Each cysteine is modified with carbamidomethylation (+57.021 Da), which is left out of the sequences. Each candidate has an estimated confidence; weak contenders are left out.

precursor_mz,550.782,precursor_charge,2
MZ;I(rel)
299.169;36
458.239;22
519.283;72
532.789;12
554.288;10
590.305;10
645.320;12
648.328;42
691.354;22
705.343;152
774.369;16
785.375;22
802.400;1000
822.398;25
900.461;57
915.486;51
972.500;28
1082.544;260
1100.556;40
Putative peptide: QGLPGEGTVSR
Assignment confidence: confident
Molecular formula: C45H77N15O17
Share of listed intensity explained: 79%
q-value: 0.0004
Source protein: Mitochondrial phosphate carrier protein (PDIGIT_LOCUS9679, A0A9W4XT27)
Residues: 265-275
Neutral mass: 1099.549 Da
Stretches of unproven order: G7-R11
Peak annotations:
299.17  b3+
458.24  y9++
519.28  y5+
648.33  y6+
705.34  y7+
785.38  y8-NH3+
802.40  y8+
822.40  b9-NH3+
915.49  y9+
972.50  y10+
1100.56  parent+

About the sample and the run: This sample is of Periconia digitata origin. The sample: strain: Y3 (CNCM I-4278); material: mycelium. Proteins were digested with trypsin. Which instrument? timsTOF Pro.